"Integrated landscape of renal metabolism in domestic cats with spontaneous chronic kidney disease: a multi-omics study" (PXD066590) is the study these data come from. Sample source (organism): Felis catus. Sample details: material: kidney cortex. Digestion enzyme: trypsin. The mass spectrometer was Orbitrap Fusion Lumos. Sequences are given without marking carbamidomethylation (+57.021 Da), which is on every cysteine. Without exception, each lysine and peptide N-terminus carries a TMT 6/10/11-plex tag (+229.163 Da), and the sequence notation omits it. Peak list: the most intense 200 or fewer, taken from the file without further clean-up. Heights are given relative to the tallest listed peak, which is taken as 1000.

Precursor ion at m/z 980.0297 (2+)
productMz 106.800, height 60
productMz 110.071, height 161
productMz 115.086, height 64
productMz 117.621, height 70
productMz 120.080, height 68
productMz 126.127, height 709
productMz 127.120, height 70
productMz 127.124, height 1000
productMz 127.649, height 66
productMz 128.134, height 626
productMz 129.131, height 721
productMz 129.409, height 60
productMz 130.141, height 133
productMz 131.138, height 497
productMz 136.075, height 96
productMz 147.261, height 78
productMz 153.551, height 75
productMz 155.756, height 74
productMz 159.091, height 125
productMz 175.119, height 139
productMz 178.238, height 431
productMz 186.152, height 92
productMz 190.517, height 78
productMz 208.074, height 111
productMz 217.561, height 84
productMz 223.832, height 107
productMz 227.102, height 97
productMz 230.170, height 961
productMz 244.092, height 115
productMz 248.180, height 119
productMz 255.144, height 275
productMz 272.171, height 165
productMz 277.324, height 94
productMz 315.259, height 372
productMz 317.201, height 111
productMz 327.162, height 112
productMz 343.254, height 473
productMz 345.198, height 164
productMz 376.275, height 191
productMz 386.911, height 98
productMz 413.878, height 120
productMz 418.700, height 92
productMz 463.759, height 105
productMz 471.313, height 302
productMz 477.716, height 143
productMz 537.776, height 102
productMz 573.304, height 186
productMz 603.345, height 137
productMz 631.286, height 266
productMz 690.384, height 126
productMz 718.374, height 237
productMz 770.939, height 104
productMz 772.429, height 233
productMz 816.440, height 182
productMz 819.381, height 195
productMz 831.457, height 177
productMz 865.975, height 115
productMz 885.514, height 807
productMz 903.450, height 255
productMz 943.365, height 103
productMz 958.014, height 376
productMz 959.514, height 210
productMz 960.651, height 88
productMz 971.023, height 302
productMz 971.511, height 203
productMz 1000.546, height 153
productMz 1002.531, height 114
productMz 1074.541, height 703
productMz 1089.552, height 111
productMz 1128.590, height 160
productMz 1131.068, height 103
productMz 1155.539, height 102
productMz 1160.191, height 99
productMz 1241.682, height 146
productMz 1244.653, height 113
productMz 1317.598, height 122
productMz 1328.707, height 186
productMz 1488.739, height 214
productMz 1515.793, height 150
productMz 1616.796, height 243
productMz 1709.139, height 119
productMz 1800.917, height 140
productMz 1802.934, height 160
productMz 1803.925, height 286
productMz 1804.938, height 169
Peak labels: [(126.127, "reporter ion"), (127.120, "reporter ion"), (127.124, "reporter ion"), (128.134, "reporter ion"), (129.131, "reporter ion"), (130.141, "reporter ion"), (131.138, "reporter ion"), (175.119, "y1"), (230.170, "whole tag"), (244.092, "int(QD)"), (255.144, "y2-NH3"), (272.171, "y2"), (315.259, "a1"), (343.254, "b1"), (471.313, "b2"), (603.345, "a3"), (690.384, "a4"), (718.374, "b4"), (772.429, "y8"), (831.457, "b5"), (885.514, "y9"), (959.514, "b6"), (971.023, "prec-H2O 2+"), (971.511, "prec-NH3 2+"), (1000.546, "y10"), (1074.541, "b7"), (1128.590, "y11"), (1241.682, "y12"), (1244.653, "b9"), (1328.707, "y13"), (1488.739, "y14"), (1515.793, "b12"), (1616.796, "y15")]
Candidate: IQCSLQDIGSALATPR, 0.99
Elemental formula: C80[13C]4H144N23[15N]O27S
Intensity explained: 62%
Bond coverage: 12 of 15
Protein match: Cobalamin adenosyltransferase-like domain-containing protein (MMAB, A0ABI8AGD9)
Protein positions: 111-126
Protein's organism: Felis catus
Measured neutral mass: 1958.045 Da
Order not shown by the fragments: S10-L12, A13-T14